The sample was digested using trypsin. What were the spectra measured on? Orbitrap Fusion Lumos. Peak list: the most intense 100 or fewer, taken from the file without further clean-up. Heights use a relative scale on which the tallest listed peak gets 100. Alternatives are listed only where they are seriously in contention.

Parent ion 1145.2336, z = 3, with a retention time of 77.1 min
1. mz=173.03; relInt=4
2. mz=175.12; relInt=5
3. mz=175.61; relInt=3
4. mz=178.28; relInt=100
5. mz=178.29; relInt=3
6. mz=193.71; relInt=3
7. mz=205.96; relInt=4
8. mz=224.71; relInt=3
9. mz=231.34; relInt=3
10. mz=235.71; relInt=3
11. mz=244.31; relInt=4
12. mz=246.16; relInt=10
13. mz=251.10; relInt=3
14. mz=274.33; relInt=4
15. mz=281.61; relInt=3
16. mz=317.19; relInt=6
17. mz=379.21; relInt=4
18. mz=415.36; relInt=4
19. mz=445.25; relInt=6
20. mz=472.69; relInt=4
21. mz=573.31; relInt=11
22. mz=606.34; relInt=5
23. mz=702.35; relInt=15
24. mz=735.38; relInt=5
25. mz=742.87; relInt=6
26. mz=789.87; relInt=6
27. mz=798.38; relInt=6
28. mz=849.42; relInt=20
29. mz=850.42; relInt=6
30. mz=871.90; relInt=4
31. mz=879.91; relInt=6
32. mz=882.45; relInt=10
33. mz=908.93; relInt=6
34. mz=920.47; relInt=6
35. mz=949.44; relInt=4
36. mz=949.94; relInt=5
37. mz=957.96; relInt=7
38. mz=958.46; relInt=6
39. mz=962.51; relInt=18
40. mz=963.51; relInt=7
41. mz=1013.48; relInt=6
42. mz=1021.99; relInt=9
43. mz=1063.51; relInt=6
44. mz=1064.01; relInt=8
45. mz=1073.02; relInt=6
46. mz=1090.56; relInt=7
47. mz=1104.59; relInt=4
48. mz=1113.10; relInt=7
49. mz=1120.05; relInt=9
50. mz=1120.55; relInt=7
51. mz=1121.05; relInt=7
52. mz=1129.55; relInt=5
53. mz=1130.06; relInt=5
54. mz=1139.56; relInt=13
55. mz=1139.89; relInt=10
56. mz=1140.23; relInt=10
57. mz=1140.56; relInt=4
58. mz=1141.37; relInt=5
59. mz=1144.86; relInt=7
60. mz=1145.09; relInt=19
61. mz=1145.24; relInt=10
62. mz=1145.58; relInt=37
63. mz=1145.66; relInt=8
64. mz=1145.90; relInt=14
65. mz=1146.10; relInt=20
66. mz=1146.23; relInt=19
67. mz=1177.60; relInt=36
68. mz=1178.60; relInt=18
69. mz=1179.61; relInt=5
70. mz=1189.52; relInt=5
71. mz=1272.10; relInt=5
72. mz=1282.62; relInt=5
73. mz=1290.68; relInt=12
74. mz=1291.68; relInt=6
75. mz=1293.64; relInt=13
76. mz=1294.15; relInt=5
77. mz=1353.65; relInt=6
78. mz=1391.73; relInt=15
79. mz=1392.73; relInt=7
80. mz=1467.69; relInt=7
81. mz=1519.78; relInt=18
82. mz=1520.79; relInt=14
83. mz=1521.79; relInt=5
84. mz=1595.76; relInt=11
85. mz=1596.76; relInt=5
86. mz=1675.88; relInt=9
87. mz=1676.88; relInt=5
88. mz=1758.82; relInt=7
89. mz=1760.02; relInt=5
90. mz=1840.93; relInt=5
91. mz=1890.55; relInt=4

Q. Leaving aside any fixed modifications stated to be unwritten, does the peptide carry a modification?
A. No, none.

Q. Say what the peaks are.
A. 175.12 (y1 +R), 246.16 (y2 +A), 317.19 (y3 +A), 445.25 (y4 +Q), 573.31 (y5 +Q), 702.35 (y6 +E), 849.42 (y7 +F), 962.51 (y8 +L), 1090.56 (y9 +Q), 1177.60 (y10 +S), 1290.68 (y11 +I), 1391.73 (y12 +T), 1519.78 (y13 +Q), 1675.88 (y15 +GV), 379.21 (b3 +HQL), 606.34 (b5 +LN), 735.38 (b6 +E), 882.45 (b7 +F), 1282.62 (b11), 1353.65 (b12 +A), 1467.69 (b13 +N), 1595.76 (b14 +Q), 798.38 (b14++), 1758.82 (b15 +Y), 879.91 (b15++), 957.96 (b17++ +GV), 1021.99 (b18++ +Q), 789.87 (b14-NH3++), 949.44 (b17-NH3++), 1013.48 (b18-NH3++), 1063.51 (b19-H2O++), 1120.05 (b20-H2O++), 1139.56 (precursor-NH3+++), 1145.24 (precursor+++), 850.42 (y7 isotope), 949.94 (b17-NH3++ isotope), 958.46 (b17++ isotope), 963.51 (y8 isotope), 1064.01 (b19-H2O++ isotope), 1120.55 (b20-H2O++ isotope), 1121.05 (b20-H2O++ 2nd isotope), 1139.89 (precursor-NH3+++ isotope), 1140.23 (precursor-NH3+++ 2nd isotope), 1140.56 (precursor-NH3+++ 3rd isotope), 1145.58 (precursor+++ isotope), 1178.60 (y10 isotope), 1179.61 (y10 2nd isotope), 1291.68 (y11 isotope), 1392.73 (y12 isotope), 1520.79 (y13 isotope), 1521.79 (y13 2nd isotope), 1596.76 (b14 isotope), 1676.88 (y15 isotope)

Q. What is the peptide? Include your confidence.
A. HQLLNEFNTGQANQYGVQTISQLFEQQAAR (0.99)

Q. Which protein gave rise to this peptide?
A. Plipastatin synthase subunit D (ppsD, P94459), residues 2516 to 2545.

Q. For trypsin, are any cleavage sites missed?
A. Missed cleavages: none.

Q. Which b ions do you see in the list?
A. b3, b5, b6, b7, b11, b12, b13, b14, b15, b17 and b18.